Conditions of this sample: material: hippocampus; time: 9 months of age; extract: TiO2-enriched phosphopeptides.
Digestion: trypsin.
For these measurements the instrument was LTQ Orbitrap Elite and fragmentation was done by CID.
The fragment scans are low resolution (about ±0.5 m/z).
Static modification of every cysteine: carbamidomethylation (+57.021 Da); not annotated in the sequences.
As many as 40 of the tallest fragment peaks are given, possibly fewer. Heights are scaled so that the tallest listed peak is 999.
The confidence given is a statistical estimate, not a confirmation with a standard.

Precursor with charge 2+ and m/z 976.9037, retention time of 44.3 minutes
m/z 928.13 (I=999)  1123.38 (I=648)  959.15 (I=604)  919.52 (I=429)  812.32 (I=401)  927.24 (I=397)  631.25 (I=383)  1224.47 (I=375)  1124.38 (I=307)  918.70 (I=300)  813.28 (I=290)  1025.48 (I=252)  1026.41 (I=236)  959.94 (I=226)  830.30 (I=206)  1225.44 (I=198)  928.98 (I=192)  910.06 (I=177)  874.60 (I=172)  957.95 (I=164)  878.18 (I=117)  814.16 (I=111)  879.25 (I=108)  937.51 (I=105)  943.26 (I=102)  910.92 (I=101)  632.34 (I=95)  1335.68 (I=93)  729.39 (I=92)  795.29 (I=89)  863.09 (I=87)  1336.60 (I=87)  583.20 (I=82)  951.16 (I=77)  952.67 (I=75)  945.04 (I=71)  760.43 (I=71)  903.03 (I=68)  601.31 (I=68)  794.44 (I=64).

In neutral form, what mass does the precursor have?
1951.793 Da; that is (m/z − 1.00728) times 2.

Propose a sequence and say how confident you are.
EVENEQTPVS[Phospho]EPEEEK
Match confidence: 0.99
Not ruled out: none in contention

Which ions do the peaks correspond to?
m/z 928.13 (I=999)[precursor-H3PO4²⁺]  1123.38 (I=648)[y9]  959.15 (I=604)[n/a]  919.52 (I=429)[n/a]  812.32 (I=401)[b7-H2O]  927.24 (I=397)[y7]  631.25 (I=383)[y5]  1224.47 (I=375)[y10]  1124.38 (I=307)[y9 isotope]  918.70 (I=300)[n/a]  813.28 (I=290)[n/a]  1025.48 (I=252)[y9-H3PO4]  1026.41 (I=236)[n/a]  959.94 (I=226)[n/a]  830.30 (I=206)[b7]  1225.44 (I=198)[y10 isotope]  928.98 (I=192)[n/a]  910.06 (I=177)[n/a]  874.60 (I=172)[n/a]  957.95 (I=164)[n/a]  878.18 (I=117)[n/a]  814.16 (I=111)[n/a]  879.25 (I=108)[n/a]  937.51 (I=105)[n/a]  943.26 (I=102)[n/a]  910.92 (I=101)[n/a]  632.34 (I=95)[y5 isotope]  1335.68 (I=93)[n/a]  729.39 (I=92)[b6]  795.29 (I=89)[n/a]  863.09 (I=87)[y14²⁺]  1336.60 (I=87)[n/a]  583.20 (I=82)[b5-H2O]  951.16 (I=77)[n/a]  952.67 (I=75)[n/a]  945.04 (I=71)[n/a]  760.43 (I=71)[y6]  903.03 (I=68)[n/a]  601.31 (I=68)[b5]  794.44 (I=64)[n/a].

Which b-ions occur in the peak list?
b5, b6 and b7.

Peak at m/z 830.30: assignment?
What appears at m/z 830.30 is b7, namely the first 7 residues (EVENEQT), charge 1+.

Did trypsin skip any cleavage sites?
None were missed.

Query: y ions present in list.
y5, y6, y7, y9, y10 and y14.